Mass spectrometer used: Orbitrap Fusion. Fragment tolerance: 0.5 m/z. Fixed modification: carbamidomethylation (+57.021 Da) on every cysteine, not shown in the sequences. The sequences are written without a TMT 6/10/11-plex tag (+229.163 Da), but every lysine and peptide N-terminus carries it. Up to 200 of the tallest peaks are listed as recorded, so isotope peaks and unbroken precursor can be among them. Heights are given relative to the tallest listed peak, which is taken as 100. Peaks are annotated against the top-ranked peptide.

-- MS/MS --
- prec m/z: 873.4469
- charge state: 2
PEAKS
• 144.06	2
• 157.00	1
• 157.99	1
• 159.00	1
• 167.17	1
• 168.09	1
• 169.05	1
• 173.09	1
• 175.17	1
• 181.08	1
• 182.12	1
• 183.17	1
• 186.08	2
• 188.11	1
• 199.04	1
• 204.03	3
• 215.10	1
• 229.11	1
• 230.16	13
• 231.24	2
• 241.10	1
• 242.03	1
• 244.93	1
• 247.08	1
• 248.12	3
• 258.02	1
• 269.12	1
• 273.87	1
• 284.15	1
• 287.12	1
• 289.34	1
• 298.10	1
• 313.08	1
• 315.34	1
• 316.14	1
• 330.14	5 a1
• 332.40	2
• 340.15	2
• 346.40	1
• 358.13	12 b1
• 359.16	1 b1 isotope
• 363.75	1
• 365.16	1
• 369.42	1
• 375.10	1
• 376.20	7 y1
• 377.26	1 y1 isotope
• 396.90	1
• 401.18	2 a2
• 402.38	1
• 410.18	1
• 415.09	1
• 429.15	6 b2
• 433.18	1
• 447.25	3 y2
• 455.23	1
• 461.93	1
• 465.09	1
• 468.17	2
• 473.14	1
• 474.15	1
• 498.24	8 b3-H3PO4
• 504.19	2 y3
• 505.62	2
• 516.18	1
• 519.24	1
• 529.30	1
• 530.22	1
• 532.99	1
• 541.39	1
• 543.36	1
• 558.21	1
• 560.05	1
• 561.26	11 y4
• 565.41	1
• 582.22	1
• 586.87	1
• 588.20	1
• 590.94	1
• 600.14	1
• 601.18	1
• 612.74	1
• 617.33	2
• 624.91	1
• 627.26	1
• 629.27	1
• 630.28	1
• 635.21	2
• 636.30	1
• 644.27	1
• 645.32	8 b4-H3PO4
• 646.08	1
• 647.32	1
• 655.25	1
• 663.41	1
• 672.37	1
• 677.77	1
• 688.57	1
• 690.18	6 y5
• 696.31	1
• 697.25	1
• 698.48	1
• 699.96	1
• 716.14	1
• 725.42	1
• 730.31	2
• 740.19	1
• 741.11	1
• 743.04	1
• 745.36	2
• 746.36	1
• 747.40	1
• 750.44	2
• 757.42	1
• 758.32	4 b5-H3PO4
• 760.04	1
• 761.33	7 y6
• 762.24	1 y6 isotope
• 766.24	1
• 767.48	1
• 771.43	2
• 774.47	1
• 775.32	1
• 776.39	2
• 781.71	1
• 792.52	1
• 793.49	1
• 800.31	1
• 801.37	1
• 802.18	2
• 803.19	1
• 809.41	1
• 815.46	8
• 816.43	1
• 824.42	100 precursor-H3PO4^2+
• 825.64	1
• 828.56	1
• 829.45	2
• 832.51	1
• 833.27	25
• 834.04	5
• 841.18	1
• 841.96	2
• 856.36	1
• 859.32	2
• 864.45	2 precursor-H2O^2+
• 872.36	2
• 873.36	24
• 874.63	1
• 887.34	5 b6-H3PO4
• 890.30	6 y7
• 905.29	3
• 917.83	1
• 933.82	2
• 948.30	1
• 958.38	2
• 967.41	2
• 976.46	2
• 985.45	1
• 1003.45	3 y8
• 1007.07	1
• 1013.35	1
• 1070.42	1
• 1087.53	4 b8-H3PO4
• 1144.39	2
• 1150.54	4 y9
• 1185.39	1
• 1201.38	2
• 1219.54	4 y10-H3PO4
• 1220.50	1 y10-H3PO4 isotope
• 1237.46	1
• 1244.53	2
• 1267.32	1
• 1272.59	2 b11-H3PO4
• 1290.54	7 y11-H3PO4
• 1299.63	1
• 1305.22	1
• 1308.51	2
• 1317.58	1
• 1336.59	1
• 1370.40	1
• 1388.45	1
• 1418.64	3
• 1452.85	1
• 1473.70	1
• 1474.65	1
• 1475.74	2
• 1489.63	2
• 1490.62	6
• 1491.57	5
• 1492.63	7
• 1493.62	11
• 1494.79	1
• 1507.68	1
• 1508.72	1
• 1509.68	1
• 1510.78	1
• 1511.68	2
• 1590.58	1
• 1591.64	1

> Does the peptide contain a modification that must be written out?
Yes, the following: phosphorylation on S3.

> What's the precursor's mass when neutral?
1744.879 Da. Working: subtract the proton mass 1.00728 from the m/z, then multiply by 2.

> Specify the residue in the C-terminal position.
K, that is, lysine.

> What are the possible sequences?
- QAS[Phospho]FLEAEGGAK: secure, 99%

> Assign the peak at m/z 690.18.
m/z: 690.18 | Ion: y5 | Description: the last 5 residues (EGGAK), charge 1+